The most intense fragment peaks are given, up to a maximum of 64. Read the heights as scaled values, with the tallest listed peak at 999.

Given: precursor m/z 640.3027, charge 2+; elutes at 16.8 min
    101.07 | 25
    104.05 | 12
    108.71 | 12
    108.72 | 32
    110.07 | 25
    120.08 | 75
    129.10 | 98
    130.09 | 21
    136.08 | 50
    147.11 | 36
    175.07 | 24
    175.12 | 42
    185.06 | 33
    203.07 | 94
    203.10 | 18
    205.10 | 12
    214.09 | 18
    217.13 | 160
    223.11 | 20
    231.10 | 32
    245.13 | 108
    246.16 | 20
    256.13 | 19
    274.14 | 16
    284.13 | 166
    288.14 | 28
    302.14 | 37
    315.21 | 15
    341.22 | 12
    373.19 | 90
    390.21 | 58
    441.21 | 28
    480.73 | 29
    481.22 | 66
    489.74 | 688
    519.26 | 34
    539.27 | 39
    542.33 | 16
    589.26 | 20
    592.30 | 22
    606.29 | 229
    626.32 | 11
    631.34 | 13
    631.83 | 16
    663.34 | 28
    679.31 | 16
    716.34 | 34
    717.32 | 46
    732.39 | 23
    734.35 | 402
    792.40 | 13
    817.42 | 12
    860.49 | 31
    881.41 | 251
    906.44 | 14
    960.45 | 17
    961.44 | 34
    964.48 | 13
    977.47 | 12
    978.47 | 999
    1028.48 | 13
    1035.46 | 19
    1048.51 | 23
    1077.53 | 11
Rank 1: DSVPFQSESQR [99%]
Modifications: none
Formula: C53H82N16O21
Precursor mass error: +5.3 ppm
Backbone bonds with an ion: 8 of 10
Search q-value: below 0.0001
Protein match: PhoH-related protein (DVU_0442, Q72EX6)
Position in protein: 126-136
Neutral mass: 1278.591 Da
Order taken from the database: D1-S2, S9-Q10
Assignments:
    101.07 | 25 = imm(Q)
    104.05 | 12 = ?
    108.71 | 12 = ?
    108.72 | 32 = ?
    110.07 | 25 = ?
    120.08 | 75 = imm(F)
    129.10 | 98 = ?
    130.09 | 21 = ?
    136.08 | 50 = ?
    147.11 | 36 = ?
    175.07 | 24 = a2+
    175.12 | 42 = y1+
    185.06 | 33 = b2-H2O+
    203.07 | 94 = b2+
    203.10 | 18 = ?
    205.10 | 12 = ?
    214.09 | 18 = ?
    217.13 | 160 = int PF-CO
    223.11 | 20 = ?
    231.10 | 32 = ?
    245.13 | 108 = int PF
    246.16 | 20 = ?
    256.13 | 19 = ?
    274.14 | 16 = a3+
    284.13 | 166 = b3-H2O+
    288.14 | 28 = ?
    302.14 | 37 = b3+
    315.21 | 15 = ?
    341.22 | 12 = ?
    373.19 | 90 = y3-NH3+
    390.21 | 58 = y3+
    441.21 | 28 = y7++
    480.73 | 29 = y8-H2O++
    481.22 | 66 = y8-NH3++
    489.74 | 688 = y8++
    519.26 | 34 = y4+
    539.27 | 39 = y9++
    542.33 | 16 = ?
    589.26 | 20 = y5-NH3+
    592.30 | 22 = ?
    606.29 | 229 = y5+
    626.32 | 11 = ?
    631.34 | 13 = ?
    631.83 | 16 = ?
    663.34 | 28 = ?
    679.31 | 16 = ?
    716.34 | 34 = y6-H2O+
    717.32 | 46 = y6-NH3+
    732.39 | 23 = ?
    734.35 | 402 = y6+
    792.40 | 13 = ?
    817.42 | 12 = ?
    860.49 | 31 = ?
    881.41 | 251 = y7+
    906.44 | 14 = ?
    960.45 | 17 = ?
    961.44 | 34 = y8-NH3+
    964.48 | 13 = ?
    977.47 | 12 = ?
    978.47 | 999 = y8+
    1028.48 | 13 = ?
    1035.46 | 19 = ?
    1048.51 | 23 = ?
    1077.53 | 11 = y9+

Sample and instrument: Species listed for the study: Nitratidesulfovibrio vulgaris str. Hildenborough and Methanococcus maripaludis S2. Sample conditions: material: whole cells; medium: CCMA medium, anaerobic, 37 °C; time: stationary phase. The digesting enzyme was trypsin. Recorded with HCD fragmentation (instrument: Orbitrap Exploris 480).